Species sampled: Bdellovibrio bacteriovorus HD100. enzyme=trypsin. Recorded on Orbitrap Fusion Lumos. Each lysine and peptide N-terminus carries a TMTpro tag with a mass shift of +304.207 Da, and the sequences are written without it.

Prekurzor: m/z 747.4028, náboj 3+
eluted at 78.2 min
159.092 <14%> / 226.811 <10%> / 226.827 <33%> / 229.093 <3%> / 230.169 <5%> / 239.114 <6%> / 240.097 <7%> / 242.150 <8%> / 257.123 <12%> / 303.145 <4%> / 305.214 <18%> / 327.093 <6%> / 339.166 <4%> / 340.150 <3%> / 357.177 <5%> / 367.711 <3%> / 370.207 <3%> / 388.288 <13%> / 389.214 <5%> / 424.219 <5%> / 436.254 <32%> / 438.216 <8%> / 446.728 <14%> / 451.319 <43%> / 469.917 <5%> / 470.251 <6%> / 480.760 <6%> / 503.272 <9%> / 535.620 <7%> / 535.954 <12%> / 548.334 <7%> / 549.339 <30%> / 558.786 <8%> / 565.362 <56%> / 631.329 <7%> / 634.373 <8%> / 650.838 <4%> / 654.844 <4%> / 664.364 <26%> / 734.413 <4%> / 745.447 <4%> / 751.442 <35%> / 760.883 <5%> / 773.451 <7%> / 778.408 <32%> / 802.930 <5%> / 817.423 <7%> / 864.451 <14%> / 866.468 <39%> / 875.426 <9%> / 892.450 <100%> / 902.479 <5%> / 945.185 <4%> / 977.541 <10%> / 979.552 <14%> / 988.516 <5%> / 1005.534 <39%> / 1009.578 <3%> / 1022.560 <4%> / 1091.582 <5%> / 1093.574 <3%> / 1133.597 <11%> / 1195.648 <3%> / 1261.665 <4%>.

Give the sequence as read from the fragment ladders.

The precursor at m/z 747.4028, charge 3+, has a neutral mass of 2239.187 Da.

Starting from water plus a proton (19.018), the y series reads from the C-terminus:
y1 451.319: +432.301 = K(+304.21)
y2 565.362: +114.043 = N
y3 751.442: +186.080 = W
y4 866.468: +115.026 = D
y5 979.552: +113.084 = L/I
MH+ exceeds the last y ion by 1260.64, corresponding to residues not identified by this step

b ions, from the N-terminus, starting at a proton (1.007):
b1 436.254: +435.247 = M with the terminal +304.21
b2 549.339: +113.085 = L/I
b3 664.364: +115.025 = D
b4 778.408: +114.044 = N
b5 892.450: +114.042 = N
b6 1005.534: +113.084 = L/I
b7 1133.597: +128.063 = Q

Given the precursor mass, the b ion at 1133.597 and the y ion at 979.552 break bonds that are 128.05 apart: Q

The matching peptide is MLDNNIQQLDWNK; 2239.192 Da is its calculated mass. The masses do not tell L from I, so that choice is not read from the ladders.

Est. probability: 99%
Annotation: [(451.32, "y1"), (565.36, "y2"), (751.44, "y3"), (866.47, "y4"), (979.55, "y5"), (436.25, "b1"), (549.34, "b2"), (664.36, "b3"), (778.41, "b4"), (892.45, "b5"), (1005.53, "b6"), (1133.60, "b7"), (548.33, "y2-17"), (734.41, "y3-17"), (367.71, "y3-17(2+)"), (875.43, "b5-17"), (988.52, "b6-17"), (864.45, "a5"), (977.54, "a6"), (229.09, "int NN"), (242.15, "int IQ"), (257.12, "int QQ"), (357.18, "int QLD"), (370.21, "int IQQ"), (159.09, "W immonium"), (305.21, "cleaved tag")]